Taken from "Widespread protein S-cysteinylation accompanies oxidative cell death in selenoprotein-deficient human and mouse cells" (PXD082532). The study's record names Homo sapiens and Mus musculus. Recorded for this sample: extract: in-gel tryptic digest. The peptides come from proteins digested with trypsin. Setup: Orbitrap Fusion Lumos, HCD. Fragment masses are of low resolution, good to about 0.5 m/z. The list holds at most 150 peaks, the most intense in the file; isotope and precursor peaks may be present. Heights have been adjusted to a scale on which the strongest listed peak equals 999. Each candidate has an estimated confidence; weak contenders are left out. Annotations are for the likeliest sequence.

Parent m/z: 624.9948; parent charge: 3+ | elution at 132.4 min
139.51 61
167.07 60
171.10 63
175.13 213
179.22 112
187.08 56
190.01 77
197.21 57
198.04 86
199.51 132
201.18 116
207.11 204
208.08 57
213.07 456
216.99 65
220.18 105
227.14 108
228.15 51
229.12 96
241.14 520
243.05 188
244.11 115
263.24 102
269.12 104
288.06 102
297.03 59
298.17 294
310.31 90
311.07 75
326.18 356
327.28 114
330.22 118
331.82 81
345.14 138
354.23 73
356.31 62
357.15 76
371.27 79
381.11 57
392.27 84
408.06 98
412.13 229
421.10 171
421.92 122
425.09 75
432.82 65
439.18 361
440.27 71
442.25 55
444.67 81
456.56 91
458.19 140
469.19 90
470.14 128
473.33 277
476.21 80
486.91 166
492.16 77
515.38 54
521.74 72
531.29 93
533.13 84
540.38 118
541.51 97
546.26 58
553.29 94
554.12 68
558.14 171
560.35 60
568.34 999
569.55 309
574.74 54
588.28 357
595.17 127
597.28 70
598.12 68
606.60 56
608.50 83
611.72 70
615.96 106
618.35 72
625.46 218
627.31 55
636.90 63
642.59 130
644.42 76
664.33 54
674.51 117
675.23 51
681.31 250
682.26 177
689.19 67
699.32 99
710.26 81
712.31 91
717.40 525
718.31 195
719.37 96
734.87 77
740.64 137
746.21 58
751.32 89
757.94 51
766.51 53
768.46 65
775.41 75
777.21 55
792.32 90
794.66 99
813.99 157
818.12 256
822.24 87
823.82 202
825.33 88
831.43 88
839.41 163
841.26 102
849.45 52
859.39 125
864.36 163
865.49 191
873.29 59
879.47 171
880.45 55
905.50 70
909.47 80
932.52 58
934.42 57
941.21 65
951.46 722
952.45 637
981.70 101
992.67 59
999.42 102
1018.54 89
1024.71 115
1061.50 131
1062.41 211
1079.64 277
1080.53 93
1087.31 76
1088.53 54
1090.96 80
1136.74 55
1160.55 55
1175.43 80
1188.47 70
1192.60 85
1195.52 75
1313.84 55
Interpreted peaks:
y1 175.13
y3 345.14
y4 473.33
y5 588.28
y6 717.40
y7 864.36
y8 951.46
y8²⁺ 476.21
y9 1079.64
y9²⁺ 540.38
y10 1192.60
y14²⁺ 831.43
y15²⁺ 859.39
b2 213.07
b3 326.18
b4 439.18
b5 568.34
b6 681.31
y6-H2O 699.32
b8-NH3 905.50
a3 298.17
b4 isotope 440.27
y6 isotope 718.31
y9 isotope 1080.53
Proposed sequence: (+26.02)-EGILELLQSFEDQGLR (strong)
Modifications: an acetaldehyde adduct on the N-terminus; Organism: Homo sapiens; Measured neutral mass: 1871.963 Da; Residues the ladder does not order: G14-L15